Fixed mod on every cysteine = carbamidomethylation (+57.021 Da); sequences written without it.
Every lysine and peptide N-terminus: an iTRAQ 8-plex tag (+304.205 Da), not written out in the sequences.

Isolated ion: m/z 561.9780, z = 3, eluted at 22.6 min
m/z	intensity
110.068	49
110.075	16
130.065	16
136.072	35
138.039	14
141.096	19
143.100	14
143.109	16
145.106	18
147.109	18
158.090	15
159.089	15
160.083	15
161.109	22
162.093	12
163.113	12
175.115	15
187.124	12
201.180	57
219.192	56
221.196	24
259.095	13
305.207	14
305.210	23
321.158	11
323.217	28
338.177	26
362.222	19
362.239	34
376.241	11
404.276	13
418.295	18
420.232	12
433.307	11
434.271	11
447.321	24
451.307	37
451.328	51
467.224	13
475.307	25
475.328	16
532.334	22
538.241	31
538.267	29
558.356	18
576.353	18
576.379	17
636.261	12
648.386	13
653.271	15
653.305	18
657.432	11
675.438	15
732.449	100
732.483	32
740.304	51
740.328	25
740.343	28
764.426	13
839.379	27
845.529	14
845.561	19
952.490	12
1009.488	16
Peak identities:
338.177	y2+
467.224	y3+
538.267	y4+
740.328	y6+
839.379	y7+
952.490	y8+
1009.488	y9+
362.239	b1+
675.438	b4+
732.449	b5+
845.529	b6+
158.090	y1-NH3+
321.158	y2-NH3+
636.261	y5-NH3+
558.356	b3-H2O+
657.432	b4-H2O+
447.321	a2+
305.210	tag ion
Possible sequences:
1. GITVGIVSN[Deamidated]AEYR, very high, 98%
Mods: deamidation on N9
Formula: C67[13C]7H122N19[15N]O24
Theoretical neutral mass: 1682.9146 Da
Precursor mass error: -1.4 ppm
Matched intensity: 30%
Bonds covered: 8 of 12
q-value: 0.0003
Stretches of unproven order: I2-V4, S8-N9, Y12-R13

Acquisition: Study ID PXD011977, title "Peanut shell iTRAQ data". Sample organism: Arachis hypogaea. Experimental condition: run type: fraction series; material: shell; extract: high-pH reversed-phase peptide fraction; itraq channels: mixed treatment conditions. Proteins were subjected to digestion with trypsin. MS instrument: TripleTOF 5600.